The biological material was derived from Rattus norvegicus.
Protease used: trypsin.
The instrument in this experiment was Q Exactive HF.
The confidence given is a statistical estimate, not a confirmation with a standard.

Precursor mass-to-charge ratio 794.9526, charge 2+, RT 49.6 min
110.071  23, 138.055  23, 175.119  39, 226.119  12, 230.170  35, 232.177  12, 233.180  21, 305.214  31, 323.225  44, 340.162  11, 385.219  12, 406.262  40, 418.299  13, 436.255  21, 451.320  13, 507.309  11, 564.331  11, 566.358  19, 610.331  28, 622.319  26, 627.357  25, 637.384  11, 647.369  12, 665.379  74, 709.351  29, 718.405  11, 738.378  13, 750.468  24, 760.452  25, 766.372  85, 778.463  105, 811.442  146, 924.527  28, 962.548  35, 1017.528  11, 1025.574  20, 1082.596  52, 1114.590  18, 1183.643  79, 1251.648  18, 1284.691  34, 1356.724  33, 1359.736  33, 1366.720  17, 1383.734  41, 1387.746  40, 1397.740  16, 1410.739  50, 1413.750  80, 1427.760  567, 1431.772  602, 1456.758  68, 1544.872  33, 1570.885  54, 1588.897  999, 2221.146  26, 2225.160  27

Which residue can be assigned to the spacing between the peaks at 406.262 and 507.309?
The spacing comes out at 101.047. That corresponds to threonine (T), residue mass 101.048.

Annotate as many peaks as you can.
1588.897 precursor | 811.442 y7 | 778.463 b5 | 1183.643 y11 | 665.379 b4 | 1082.596 y10 | 406.262 b1 | 175.119 y1 | 962.548 b7 | 305.214 intact tag | 610.331 y5-NH3 | 924.527 y8 | 760.452 b5-H2O | 627.357 y5 | 750.468 a5 | 1025.574 y9 | 385.219 y3-NH3 | 647.369 b4-H2O | 637.384 a4 | 564.331 b3 | 507.309 b2

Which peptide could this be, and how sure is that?
(tmtpro)-TTGTIPSPQNLR
Confidence: very strong

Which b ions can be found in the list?
b1, b2, b3, b4, b5 and b7.